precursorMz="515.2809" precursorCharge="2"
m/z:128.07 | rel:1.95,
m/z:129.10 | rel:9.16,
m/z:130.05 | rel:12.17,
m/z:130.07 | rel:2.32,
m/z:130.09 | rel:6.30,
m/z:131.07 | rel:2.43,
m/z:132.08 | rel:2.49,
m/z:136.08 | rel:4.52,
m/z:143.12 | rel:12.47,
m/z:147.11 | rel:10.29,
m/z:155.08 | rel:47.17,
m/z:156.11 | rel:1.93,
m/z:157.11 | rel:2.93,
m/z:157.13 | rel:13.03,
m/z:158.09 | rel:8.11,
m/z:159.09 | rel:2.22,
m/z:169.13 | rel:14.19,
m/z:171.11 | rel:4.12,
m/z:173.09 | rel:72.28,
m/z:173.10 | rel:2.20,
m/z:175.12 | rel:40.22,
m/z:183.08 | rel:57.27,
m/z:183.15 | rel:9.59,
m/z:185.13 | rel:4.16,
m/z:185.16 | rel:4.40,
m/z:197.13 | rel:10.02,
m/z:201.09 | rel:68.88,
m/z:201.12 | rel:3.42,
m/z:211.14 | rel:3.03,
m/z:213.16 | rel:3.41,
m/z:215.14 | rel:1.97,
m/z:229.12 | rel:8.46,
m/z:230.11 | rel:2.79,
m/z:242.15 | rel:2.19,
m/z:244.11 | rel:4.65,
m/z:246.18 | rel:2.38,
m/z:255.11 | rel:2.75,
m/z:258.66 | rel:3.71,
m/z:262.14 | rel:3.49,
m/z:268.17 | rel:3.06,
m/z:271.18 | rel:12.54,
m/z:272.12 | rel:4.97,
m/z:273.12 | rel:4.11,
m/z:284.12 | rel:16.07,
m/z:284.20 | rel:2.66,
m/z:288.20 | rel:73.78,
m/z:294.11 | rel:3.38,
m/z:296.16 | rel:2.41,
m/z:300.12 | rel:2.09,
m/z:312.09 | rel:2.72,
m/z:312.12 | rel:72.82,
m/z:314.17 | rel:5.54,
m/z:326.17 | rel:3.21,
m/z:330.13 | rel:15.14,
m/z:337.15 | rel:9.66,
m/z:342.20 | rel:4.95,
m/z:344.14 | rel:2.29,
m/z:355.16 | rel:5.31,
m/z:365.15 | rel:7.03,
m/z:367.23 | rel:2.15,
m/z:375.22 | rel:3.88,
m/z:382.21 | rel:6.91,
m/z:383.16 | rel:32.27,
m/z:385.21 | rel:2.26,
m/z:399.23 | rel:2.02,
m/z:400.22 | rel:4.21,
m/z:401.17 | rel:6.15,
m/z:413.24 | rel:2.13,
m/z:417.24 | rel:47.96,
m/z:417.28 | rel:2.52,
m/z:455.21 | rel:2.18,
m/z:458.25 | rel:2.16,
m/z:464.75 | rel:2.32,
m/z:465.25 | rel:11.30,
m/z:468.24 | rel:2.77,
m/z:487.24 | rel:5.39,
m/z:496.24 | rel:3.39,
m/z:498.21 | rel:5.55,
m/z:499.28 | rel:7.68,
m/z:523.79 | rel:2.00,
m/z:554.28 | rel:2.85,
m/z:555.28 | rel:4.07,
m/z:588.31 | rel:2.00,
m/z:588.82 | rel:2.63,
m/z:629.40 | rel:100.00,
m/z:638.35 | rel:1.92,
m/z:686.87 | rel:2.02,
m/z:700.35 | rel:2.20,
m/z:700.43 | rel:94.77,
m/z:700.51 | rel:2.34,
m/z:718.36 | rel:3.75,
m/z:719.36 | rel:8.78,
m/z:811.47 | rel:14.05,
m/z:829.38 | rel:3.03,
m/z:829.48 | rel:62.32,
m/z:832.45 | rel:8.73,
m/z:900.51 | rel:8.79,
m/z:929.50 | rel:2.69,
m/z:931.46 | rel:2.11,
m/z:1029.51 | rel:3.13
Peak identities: 175.12 y1 +R | 288.20 y2 +L | 417.24 y3 +E | 258.66 y4 2+ +V | 629.40 y5 +I | 700.43 y6 +A | 829.48 y7 +E | 900.51 y8 +A | 201.09 b2 +EA | 330.13 b3 +E | 401.17 b4 +A | 157.11 y1-H2O | 158.09 y1-NH3 | 271.18 y2-NH3 | 399.23 y3-H2O | 400.22 y3-NH3 | 499.28 y4-NH3 | 811.47 y7-H2O | 183.08 b2-H2O | 312.12 b3-H2O | 383.16 b4-H2O | 496.24 b5-H2O | 173.09 a2 | 157.13 internal AI-CO | 185.13 internal AI | 185.16 internal IV-CO | 201.12 internal VE-CO | 213.16 internal IV | 229.12 internal VE | 272.12 internal AEA | 284.20 internal AIV | 296.16 internal EAI-H2O | 314.17 internal EAI | 342.20 internal IVE | 385.21 internal AEAI | 413.24 internal EAIV
Match: EAEAIVELR
Chance of being right: 99%
Modified residues: none | Elemental formula: C44H76N12O16 | Monoisotopic mass: 1028.5502 Da | Error: -2.9 ppm | Explained intensity: 72% | Bond coverage: 8 of 8 | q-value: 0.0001 | Precursor neutral mass: 1028.547 Da

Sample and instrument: Organism(s): Marchantia polymorpha. Cleavage enzyme: trypsin. Spectra were acquired by HCD fragmentation; the instrument was Orbitrap Exploris 480.